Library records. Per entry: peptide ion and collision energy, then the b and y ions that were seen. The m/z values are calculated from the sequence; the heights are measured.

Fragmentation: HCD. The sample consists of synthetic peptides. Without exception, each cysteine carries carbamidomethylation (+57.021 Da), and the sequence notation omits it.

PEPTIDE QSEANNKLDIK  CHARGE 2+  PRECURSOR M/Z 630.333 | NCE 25
147.11   280 y1
216.10   100 b2
260.20   1000 y2
345.14   50 b3
375.22   90 y3
416.18   20 b4
422.75   30 y7++
458.27   50 y8++
488.31   70 y4
500.74   30 b9++
522.79   80 y9++
557.28   30 b10++
566.30   120 y10++
616.40   30 y5
730.45   60 y6
772.36   30 b7
844.49   80 y7
885.44   20 b8
915.53   130 y8
1000.47   430 b9
1044.57   140 y9
1113.55   100 b10
1131.60   30 y10

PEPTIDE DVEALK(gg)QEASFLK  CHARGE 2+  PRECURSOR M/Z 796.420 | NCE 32
147.11   240 y1
215.10   660 b2
260.20   220 y2
344.15   740 b3
407.27   140 y3
415.18   670 b4
494.30   320 y4
528.27   120 b5
532.79   210 y8++
565.33   290 y5
589.33   210 y9++
624.85   140 y10++
689.37   80 y11++
694.38   370 y6
770.40   70 b6
822.44   810 y7
898.46   20 b7
1027.51   20 b8
1064.57   1000 y8
1098.54   20 b9
1177.66   530 y9
1185.57   20 b10
1248.69   430 y10
1332.64   20 b11
1377.74   170 y11

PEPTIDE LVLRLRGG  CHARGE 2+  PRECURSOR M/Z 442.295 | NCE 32
133.06   130 y2
213.16   1000 b2
279.68   40 y5++
289.16   80 y3
326.24   30 b3
336.22   290 y6++
376.27   680 b6++
385.75   210 y7++
402.25   400 y4
404.78   90 b7++
482.34   160 b4
671.43   140 y6
770.50   40 y7

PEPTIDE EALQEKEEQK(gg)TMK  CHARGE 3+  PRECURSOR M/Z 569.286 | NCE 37
147.11   1000 y1
201.09   560 b2
278.15   740 y2
379.20   580 y3
568.29   470 y8++
621.34   660 y4
632.81   270 y9++
696.84   210 y10++
749.40   300 y5
753.39   300 y11++
878.44   360 y6
1007.48   740 y7
1135.58   360 y8

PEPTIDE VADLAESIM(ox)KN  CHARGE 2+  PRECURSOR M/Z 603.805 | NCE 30
171.11   470 b2
286.14   1000 b3
399.22   190 b4
470.26   120 b5
521.28   70 y4
599.30   60 b6
608.31   270 y5
737.35   310 y6
808.39   420 y7
921.47   130 y8
1036.50   340 y9
1107.54   120 y10

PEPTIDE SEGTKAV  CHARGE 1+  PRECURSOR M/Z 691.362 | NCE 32
217.08   370 b2
274.10   270 b3
317.22   610 y3
375.15   520 b4
418.27   70 y4
475.29   250 y5
503.25   360 b5
574.28   1000 b6

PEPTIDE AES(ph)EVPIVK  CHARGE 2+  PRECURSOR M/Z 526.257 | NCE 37
147.11   310 y1
201.09   160 b2
246.18   300 y2
359.27   50 y3
456.32   1000 y4
555.39   140 y5
684.43   40 y6

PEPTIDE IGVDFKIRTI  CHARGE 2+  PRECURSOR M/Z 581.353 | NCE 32
132.10   110 y1
171.11   180 b2
270.18   50 b3
315.72   40 y5++
385.21   150 b4
389.25   420 y3
446.77   270 y7++
465.28   60 b8++
496.30   240 y8++
502.33   380 y4
515.81   50 b9++
524.81   1000 y9++
532.28   30 b5
630.43   380 y5
660.37   60 b6
773.46   30 b7
777.50   520 y6
892.53   660 y7
991.59   120 y8
1030.60   50 b9
1048.61   330 y9

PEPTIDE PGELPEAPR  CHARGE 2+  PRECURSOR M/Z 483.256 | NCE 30
155.08   170 b2
175.12   30 y1
272.17   30 y2
284.12   530 b3
285.16   40 y5++
343.21   100 y3
397.21   210 b4
472.25   40 y4
569.30   1000 y5
682.39   190 y6
811.43   120 y7
868.45   340 y8

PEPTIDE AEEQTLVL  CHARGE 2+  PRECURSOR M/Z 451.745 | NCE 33
132.10   640 y1
201.09   1000 b2
231.17   50 y2
330.13   260 b3
573.36   220 y5
672.32   380 b6
702.40   260 y6
771.39   130 b7
831.45   50 y7